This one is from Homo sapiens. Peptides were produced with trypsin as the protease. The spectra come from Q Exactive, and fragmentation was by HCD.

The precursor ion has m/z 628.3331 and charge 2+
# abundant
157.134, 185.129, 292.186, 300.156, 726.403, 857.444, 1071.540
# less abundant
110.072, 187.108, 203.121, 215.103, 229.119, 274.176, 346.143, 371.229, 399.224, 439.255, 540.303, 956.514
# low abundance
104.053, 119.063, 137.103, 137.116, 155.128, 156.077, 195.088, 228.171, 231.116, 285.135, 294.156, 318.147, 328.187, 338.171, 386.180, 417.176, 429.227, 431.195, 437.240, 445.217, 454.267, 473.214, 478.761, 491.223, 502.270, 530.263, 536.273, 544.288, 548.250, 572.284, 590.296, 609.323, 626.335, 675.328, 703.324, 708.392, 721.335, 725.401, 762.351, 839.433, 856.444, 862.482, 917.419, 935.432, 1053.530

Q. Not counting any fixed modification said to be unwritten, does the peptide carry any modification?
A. Yes, it bears a heavy SILAC label on K11.

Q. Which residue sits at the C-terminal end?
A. Lysine, symbol K.

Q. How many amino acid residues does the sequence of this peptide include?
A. Its length is 11 residues.

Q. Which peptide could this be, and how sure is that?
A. ALDVMVSTFHK(+8) (confidence 0.99)

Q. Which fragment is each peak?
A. 104.053 M immonium; 110.072 H immonium; 137.116 y1-H2O; 155.128 y1; 157.134 a2; 185.129 b2; 187.108 int(VS); 203.121 int(VM-CO); 215.103 int(DV); 229.119 int(LD); 231.116 int(VM); 274.176 y2-H2O; 285.135 int(FH); 292.186 y2; 300.156 b3; 318.147 int(MVS); 328.187 int(LDV); 346.143 int(DVM); 371.229 a4; 386.180 int(TFH); 399.224 b4; 429.227 y7^2+; 439.255 y3; 473.214 int(STFH); 478.761 y8^2+; 502.270 a5; 530.263 b5; 536.273 y9^2+; 540.303 y4; 609.323 y5-H2O; 708.392 y6-H2O; 726.403 y6; 839.433 y7-H2O; 857.444 y7; 956.514 y8; 1053.530 y9-H2O; 1071.540 y9

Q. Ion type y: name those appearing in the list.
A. y1, y2, y3, y4, y6, y7, y8 and y9.

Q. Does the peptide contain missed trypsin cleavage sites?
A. Missed sites: 0.

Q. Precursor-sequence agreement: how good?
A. That is an error of -0.4 ppm, since the calculated m/z is 628.3334.

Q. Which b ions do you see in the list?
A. b2, b3, b4 and b5.